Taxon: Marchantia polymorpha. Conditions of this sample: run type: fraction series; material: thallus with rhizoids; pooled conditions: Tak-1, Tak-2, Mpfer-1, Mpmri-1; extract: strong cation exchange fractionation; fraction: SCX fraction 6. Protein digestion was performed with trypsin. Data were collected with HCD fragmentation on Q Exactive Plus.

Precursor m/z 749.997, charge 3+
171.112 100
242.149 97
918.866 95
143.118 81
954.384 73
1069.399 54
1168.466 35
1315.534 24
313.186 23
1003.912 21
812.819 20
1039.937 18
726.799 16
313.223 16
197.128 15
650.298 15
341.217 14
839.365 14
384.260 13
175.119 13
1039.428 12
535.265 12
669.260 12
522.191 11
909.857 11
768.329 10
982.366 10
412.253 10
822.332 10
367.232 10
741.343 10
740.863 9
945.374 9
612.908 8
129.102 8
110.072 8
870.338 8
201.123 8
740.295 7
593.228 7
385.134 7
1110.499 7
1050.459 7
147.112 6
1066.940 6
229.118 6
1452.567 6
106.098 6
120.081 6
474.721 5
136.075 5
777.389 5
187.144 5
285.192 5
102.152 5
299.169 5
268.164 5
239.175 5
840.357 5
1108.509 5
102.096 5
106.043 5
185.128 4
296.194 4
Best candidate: GLAVAPDGDHFVSC(+57.02)GDDC(+57.02)TVR
Confidence: 99%
Mods: carbamidomethylation on C14 and carbamidomethylation on C18
Formula: C92H142N28O34S2
Calculated monoisotopic mass: 2246.9685 Da
Share of listed intensity explained: 79%
Species: Marchantia polymorpha
Explained peaks: 110.072 -> Imm-H; 120.081 -> Imm-F; 143.118 -> a2+; 171.112 -> b2+; 175.119 -> y1+; 185.128 -> LA internal; 201.123 -> TV internal; 242.149 -> b3+; 268.164 -> VAP internal; 313.223 -> a4+; 341.217 -> b4+; 384.260 -> a5+; 385.134 -> PDGD internal; 412.253 -> b5+; 522.191 -> PDGDH internal; 535.265 -> y4+; 650.298 -> y5+; 669.260 -> PDGDHF internal; 726.799 -> y12++; 812.819 -> y14++; 822.332 -> y7+; 870.338 -> y15++; 909.857 -> y16-H2O++; 918.866 -> y16++; 945.374 -> y17-H2O++; 954.384 -> y17++; 982.366 -> y8+; 1003.912 -> y18++; 1039.428 -> y19++; 1039.937 -> y19++ isotope; 1069.399 -> y9+; 1168.466 -> y10+; 1315.534 -> y11+